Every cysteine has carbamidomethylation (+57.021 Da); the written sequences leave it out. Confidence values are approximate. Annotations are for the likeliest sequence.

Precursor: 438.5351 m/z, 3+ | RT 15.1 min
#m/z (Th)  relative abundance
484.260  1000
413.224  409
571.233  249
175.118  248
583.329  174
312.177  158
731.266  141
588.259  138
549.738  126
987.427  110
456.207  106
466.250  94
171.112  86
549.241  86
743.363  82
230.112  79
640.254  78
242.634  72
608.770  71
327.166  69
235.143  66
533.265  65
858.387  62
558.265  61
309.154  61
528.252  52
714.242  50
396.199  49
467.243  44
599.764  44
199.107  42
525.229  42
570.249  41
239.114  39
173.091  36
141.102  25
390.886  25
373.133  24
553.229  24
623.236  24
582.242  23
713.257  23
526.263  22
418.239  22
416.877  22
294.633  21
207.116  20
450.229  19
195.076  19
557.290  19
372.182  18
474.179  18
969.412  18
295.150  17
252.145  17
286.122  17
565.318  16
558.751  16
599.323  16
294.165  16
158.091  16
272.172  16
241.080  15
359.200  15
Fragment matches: 175.12 [y1 +R], 312.18 [y2 +H], 413.22 [y3 +T], 207.12 [y3 2+], 484.26 [y4 +A], 242.63 [y4 2+], 583.33 [y5 +V], 743.36 [y6 +C], 372.18 [y6 2+], 858.39 [y7 +D], 987.43 [y8 +E], 608.77 [y10 2+ +TQ], 199.11 [b2 +PT], 327.17 [b3 +Q], 456.21 [b4 +E], 571.23 [b5 +D], 731.27 [b6 +C], 158.09 [y1-NH3], 294.17 [y2-H2O], 295.15 [y2-NH3], 396.20 [y3-NH3], 466.25 [y4-H2O], 565.32 [y5-H2O], 969.41 [y8-H2O], 549.24 [y9-H2O 2+], 549.74 [y9-NH3 2+], 599.76 [y10-H2O 2+], 309.15 [b3-H2O], 713.26 [b6-H2O], 714.24 [b6-NH3], 171.11 [a2], 173.09 [internal AT], 230.11 [internal TQ], 239.11 [internal TH], 373.13 [internal QED], 474.18 [internal TQED]
Ranking:
#1 PTQEDCVATHR (confidence 0.99)
Mods: only the fixed ones
Formula: C52H84N18O20S
Share of listed intensity explained: 80%
Backbone bonds with an ion: 10 of 10
Protein match: Hexokinase-2 (HK2, P52789)
Precursor neutral mass: 1312.583 Da
Residues whose order the peaks leave open: none

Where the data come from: Species: Homo sapiens. Recorded for this sample: run type: fraction series; strain: Jurkat; material: cell lysate; extract: ubiquitinated peptides (COFRADIC enrichment); method: Q Exactive. These are HCD spectra.